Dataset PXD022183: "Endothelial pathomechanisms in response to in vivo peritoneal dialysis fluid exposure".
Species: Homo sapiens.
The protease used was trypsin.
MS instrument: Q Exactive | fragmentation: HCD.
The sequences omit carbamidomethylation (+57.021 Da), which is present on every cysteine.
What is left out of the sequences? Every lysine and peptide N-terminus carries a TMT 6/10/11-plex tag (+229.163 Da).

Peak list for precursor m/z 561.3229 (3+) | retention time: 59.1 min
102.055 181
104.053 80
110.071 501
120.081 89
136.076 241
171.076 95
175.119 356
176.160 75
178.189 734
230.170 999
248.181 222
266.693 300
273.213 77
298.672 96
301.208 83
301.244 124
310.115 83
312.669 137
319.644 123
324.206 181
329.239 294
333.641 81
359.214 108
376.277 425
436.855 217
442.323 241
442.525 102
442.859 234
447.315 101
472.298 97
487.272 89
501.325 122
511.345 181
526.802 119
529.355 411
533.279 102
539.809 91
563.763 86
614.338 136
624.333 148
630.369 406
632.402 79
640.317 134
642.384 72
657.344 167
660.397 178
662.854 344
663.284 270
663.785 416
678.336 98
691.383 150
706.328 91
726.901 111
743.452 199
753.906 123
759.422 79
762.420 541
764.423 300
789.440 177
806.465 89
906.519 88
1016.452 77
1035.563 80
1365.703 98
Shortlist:
1) ATVELYEDRK 99%
Modified residues: only the fixed ones
Chemical formula: C69[13C]8H126N16[15N]2O23
Share of listed intensity explained: 30%
Cleavages seen: 8 of 9
Source protein: [Pyruvate dehydrogenase (acetyl-transferring)] kinase isozyme 3, mitochondrial (PDK3, Q15120)
Location: 255-264
Taxon: Homo sapiens
Assignments: 102.055 = E immonium, 136.076 = Y immonium, 230.170 = cleaved tag, 266.693 = y2++, 273.213 = a1, 301.208 = b1, 324.206 = y3++, 376.277 = y1, 501.325 = b3, 526.802 = y6++, 630.369 = b4, 691.383 = y9++, 743.452 = b5, 759.422 = y4-NH3, 906.519 = b6, 1035.563 = b7